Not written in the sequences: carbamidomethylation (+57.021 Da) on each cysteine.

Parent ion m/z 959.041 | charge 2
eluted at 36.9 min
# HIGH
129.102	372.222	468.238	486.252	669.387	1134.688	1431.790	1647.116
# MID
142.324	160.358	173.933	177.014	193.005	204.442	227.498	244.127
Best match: DKLEPEAPALALPVTPQK
Chance of being right: 0.90
Mods: none; Elemental formula: C87H145N21O27; Calculated monoisotopic mass: 1916.0619 Da; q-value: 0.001; Protein: RNA polymerase II-associated protein 1 (RPAP1, Q9BWH6); Protein positions: 307-324; Species: Homo sapiens; Neutral mass: 1916.067 Da
Matched peaks: 129.10 y(1)-H2O, 244.13 b(2), 372.22 y(3), 468.24 b(4)-H2O, 486.25 b(4), 669.39 y(6), 1134.69 y(11)

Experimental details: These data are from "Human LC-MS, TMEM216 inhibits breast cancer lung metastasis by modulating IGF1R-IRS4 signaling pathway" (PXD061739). Organism: Homo sapiens. Sample conditions: strain: 293FT; material: cells; genotype: Flag-TMEM216 expression; treatment: Flag pull-down, bait TMEM216; extract: anti-Flag affinity eluate, SDS-PAGE gel band. The sample was digested using trypsin. Acquired on Q Exactive with HCD.